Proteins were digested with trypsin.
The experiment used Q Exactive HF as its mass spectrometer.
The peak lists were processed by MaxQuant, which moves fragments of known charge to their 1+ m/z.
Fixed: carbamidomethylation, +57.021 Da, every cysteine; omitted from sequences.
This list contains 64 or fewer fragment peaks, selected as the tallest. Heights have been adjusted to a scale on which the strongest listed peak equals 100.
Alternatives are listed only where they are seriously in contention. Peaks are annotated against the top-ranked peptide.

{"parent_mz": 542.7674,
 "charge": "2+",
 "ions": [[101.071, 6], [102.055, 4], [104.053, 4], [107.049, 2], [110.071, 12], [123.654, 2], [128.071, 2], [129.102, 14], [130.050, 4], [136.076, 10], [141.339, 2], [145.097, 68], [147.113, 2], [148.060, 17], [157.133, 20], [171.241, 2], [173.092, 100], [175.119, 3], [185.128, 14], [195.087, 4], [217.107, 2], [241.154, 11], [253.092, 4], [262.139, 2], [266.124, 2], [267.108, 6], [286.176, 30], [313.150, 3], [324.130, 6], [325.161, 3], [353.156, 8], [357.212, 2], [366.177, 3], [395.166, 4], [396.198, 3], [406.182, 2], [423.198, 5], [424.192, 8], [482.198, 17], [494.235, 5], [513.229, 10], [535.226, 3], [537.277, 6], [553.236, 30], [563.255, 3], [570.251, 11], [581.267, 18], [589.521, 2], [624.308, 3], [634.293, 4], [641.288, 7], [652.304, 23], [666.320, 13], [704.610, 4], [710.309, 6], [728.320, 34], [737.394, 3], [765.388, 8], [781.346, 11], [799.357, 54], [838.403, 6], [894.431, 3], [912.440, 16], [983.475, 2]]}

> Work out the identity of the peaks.
148.060 → y1 +E
513.229 → y4 +HEV
570.251 → y5 +G
641.288 → y6 +A
728.320 → y7 +S
799.357 → y8 +A
912.440 → y9 +I
983.475 → y10 +A
173.092 → b2 +TA
286.176 → b3 +I
357.212 → b4 +A
838.403 → b9
130.050 → y1-H2O
710.309 → y7-H2O
781.346 → y8-H2O
894.431 → y9-H2O
145.097 → a2
157.133 → internal-AI-CO
185.128 → internal-AI
195.087 → internal-GH
266.124 → internal-AGH
267.108 → internal-HE
324.130 → internal-GHE
353.156 → internal-SAGH
366.177 → internal-HEV
395.166 → internal-AGHE
423.198 → internal-GHEV
102.055 → imm E
110.071 → imm H

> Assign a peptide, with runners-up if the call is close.
TAIASAGHEVE - very strong

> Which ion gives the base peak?
That's b2 at m/z 173.092, in other words the first 2 residues (TA), charge 1+.

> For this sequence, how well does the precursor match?
+0.5 ppm, based on a calculated m/z of 542.7671.